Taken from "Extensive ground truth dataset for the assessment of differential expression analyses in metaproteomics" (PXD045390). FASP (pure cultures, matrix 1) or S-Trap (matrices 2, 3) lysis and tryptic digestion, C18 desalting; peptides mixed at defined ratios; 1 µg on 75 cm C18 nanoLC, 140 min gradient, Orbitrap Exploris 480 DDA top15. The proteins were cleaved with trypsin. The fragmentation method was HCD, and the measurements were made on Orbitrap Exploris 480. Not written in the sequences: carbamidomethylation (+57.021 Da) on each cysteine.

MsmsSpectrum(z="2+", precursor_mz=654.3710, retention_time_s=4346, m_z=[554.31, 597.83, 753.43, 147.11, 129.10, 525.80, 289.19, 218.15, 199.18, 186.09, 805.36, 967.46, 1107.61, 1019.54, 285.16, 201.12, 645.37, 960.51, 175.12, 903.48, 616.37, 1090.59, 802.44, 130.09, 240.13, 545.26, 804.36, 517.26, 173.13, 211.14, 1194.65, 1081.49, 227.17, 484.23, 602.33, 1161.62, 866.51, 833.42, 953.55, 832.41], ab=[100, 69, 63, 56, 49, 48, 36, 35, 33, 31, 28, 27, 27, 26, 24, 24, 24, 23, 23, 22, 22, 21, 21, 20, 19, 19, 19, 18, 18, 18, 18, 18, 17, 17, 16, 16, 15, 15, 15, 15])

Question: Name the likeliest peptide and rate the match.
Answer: {"LSGPSLHDLVAAK": 0.99}

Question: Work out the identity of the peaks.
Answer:
  129.10 y1-H2O
  130.09 y1-NH3
  147.11 y1
  173.13 a2
  201.12 b2
  218.15 y2
  240.13 b3-H2O
  289.19 y3
  525.80 y10^2
  554.31 y11^2
  597.83 y12^2
  616.37 y6
  753.43 y7
  866.51 y8
  1090.59 b11
  1107.61 y11
  1161.62 b12
  1194.65 y12

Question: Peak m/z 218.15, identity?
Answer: The peak at m/z 218.15 belongs to y2, i.e. the last 2 residues (AK), charge 1+.

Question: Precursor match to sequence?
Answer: The deviation from the calculated m/z of 654.3695 is +2.3 ppm.

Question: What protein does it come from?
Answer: Iron-regulated protein (RL0322, Q1MMJ0, Rhizobium johnstonii), residues 323 to 335; the same sequence is also encoded elsewhere (other genes: 18).